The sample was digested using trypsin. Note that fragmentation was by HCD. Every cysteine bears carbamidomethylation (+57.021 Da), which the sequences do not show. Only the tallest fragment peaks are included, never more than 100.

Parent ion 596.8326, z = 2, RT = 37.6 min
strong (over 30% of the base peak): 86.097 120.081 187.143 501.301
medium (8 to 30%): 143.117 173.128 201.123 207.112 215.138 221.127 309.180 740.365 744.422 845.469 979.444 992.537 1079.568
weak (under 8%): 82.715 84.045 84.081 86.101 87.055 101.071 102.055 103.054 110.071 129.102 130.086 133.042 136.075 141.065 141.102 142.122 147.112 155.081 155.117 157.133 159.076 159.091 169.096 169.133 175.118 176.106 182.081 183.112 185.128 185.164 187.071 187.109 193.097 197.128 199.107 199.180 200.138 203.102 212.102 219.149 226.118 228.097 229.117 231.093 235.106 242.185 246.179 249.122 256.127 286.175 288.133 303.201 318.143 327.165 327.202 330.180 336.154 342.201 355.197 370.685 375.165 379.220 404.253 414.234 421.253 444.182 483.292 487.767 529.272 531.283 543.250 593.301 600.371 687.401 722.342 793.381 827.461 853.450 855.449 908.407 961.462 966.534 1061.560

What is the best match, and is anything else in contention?
ISFTGSVPTGVK
Confidence in the match: 99%
Not ruled out: none found

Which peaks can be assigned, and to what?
{"84.081": "K-NH3 immonium", "86.097": "L/I immonium", "120.081": "F immonium", "129.102": "y1-H2O", "130.086": "y1-NH3", "141.065": "TG-H2O internal", "147.112": "y1", "159.076": "TG internal", "169.133": "VP-CO internal", "173.128": "a2", "183.112": "b2-H2O", "197.128": "VP internal", "199.107": "PT internal", "201.123": "b2", "207.112": "SF-CO internal", "221.127": "FT-CO internal", "235.106": "SF internal", "246.179": "y2", "249.122": "FT internal", "256.127": "PTG internal", "286.175": "y3-NH3", "303.201": "y3", "318.143": "SFT-H2O internal", "330.180": "b3-H2O", "336.154": "SFT internal", "355.197": "VPTG internal", "404.253": "y4", "414.234": "y9-H2O++", "483.292": "y5-H2O", "487.767": "y10-H2O++", "501.301": "y5", "531.283": "y11-H2O++", "600.371": "y6", "687.401": "y7", "744.422": "y8", "827.461": "y9-H2O", "845.469": "y9", "992.537": "y10", "1061.560": "y11-H2O", "1079.568": "y11"}
Looks chimeric with: TLADAEGDVFR, charge 2, m/z 597.29; its peaks: y1 175.118, b2 215.138, y3 421.253, y5 593.301, y6 722.342, y7 793.381, y8 908.407, y9 979.444